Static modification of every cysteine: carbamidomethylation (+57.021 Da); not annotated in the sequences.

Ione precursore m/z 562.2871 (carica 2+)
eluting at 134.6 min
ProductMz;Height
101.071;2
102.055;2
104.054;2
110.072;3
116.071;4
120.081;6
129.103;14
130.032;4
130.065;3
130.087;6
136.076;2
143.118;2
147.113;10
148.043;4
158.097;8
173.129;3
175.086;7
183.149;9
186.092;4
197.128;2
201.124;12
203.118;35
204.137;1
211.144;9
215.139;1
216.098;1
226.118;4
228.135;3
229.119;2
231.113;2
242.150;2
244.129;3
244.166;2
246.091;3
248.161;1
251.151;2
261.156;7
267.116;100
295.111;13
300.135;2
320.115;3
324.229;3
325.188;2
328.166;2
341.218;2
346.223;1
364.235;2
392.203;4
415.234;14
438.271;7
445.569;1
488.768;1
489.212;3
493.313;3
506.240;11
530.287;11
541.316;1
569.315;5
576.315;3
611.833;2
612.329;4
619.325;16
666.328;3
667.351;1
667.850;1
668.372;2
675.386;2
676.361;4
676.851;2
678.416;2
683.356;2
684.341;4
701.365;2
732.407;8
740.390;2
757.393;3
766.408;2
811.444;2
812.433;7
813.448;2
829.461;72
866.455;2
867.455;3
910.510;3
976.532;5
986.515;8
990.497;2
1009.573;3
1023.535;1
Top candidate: M(ox)FPLLNMNK 0.99
Molecular formula: C50H82N12O13S2
Intensity explained: 64%
Bonds covered: 7 of 8
Protein's organism: Homo sapiens
Neutral mass: 1122.560 Da
Residues whose order the peaks leave open: N6-M7
Explained peaks: 267.12 -> a_2; 829.46 -> y_7; 619.33 -> y_5; 129.10 -> y_1-H2O; 415.23 -> y_7++; 295.11 -> b_2; 506.24 -> y_4; 530.29 -> prec-CH4SO++; 147.11 -> y_1; 183.15 -> internal-PL-CO; 211.14 -> internal-PL; 732.41 -> y_6; 812.43 -> y_7-NH3; 438.27 -> internal-PLLN; 261.16 -> y_2; 130.09 -> y_1-NH3; 120.08 -> immonium F; 569.32 -> internal-PLLNM; 976.53 -> y_8; 324.23 -> internal-PLL; 246.09 -> internal-NM; 489.21 -> y_4-NH3; 244.13 -> y_2-NH3; 228.14 -> internal-LN; 683.36 -> internal-PLLNMN; 104.05 -> immonium M; 231.11 -> b_2-CH4SO; 341.22 -> internal-LLN; 328.17 -> b_3-CH4SO; 488.77 -> y_8++

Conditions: Sample species: Homo sapiens. Recorded for this sample: method: Q Exactive, LC-MS/MS. Spectra were acquired by HCD fragmentation.